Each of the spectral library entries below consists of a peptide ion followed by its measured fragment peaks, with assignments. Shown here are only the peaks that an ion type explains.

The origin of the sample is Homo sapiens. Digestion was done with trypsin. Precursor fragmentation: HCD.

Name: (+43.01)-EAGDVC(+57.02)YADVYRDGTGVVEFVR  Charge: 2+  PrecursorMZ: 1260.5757
173.055 3 b1
175.119 22 y1
244.093 3 b2
257.162 5 y2-NH3
404.228 4 y3-NH3
416.142 9 b4
421.256 13 y3
510.166 3 int. C(+57.02)YAD
515.211 4 b5
550.299 3 y4
649.366 3 y5
748.897 60 y13++
923.464 4 y16++
963.526 36 y9
1003.481 4 y17++
1053.011 44 y18++
1078.556 9 y10
1174.554 9 y21++
1252.065 100 p-NH3++
1380.691 9 y12-NH3
1479.766 5 y13-NH3
1540.598 7 b13-NH3
1557.625 7 b13
1594.786 5 y14-NH3
1665.824 6 y15-NH3
1828.889 4 y16-NH3
Estimated confidence: 0.99

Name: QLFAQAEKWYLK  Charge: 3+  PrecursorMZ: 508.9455
101.071 18 a1
120.081 100 imm F
129.102 47 y1-H2O
130.086 27 y1-NH3
136.076 18 imm Y
147.112 33 y1
159.091 12 imm W
200.103 11 int. AQ
214.154 14 a2
224.139 9 b2-H2O
260.197 13 y2
502.941 12 p-H2O+++
524.284 9 y8-H2O++
524.778 14 y8-NH3++
568.807 18 y9++
570.302 8 b5-H2O
609.339 12 y4
642.340 15 y10++
937.510 15 y7
Estimated confidence: 0.99

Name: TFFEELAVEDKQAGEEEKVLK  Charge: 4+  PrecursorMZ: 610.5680
101.072 7 imm Q
102.056 5 imm E
120.082 56 imm F
129.103 12 y1-H2O
130.088 3 y1-NH3
147.114 6 y1
221.130 100 a2
249.125 48 b2
259.093 6 int. EE
260.198 5 y2
277.120 24 int. FE
406.163 16 int. FEE
629.858 4 y11++
687.372 4 y12++
687.871 5 y12++ isotope
731.047 6 y19+++
742.882 5 y13-H2O++
745.452 3 y6
751.893 12 y13++
801.426 15 y14++
801.928 17 y14++ isotope
828.432 4 y15-NH3++
836.946 23 y15++
893.488 13 y16++
931.515 9 y8
949.008 4 y17-H2O++
958.009 18 y17++
1002.555 5 y9
1022.540 6 y18++
1130.610 4 y10
Estimated confidence: 0.99

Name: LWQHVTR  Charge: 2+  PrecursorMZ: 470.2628
159.092 6 imm W
175.119 11 y1
272.176 37 a2
276.167 18 y2
300.171 47 b2
315.146 7 int. WQ
375.236 13 y3
405.211 1 y6-NH3++
413.721 5 y6++
428.230 5 b3
495.268 2 y4-NH3
512.295 66 y4
565.285 2 b4
622.343 6 y5-H2O
623.327 11 y5-NH3
640.354 100 y5
664.359 3 b5
826.439 9 y6
Estimated confidence: 0.99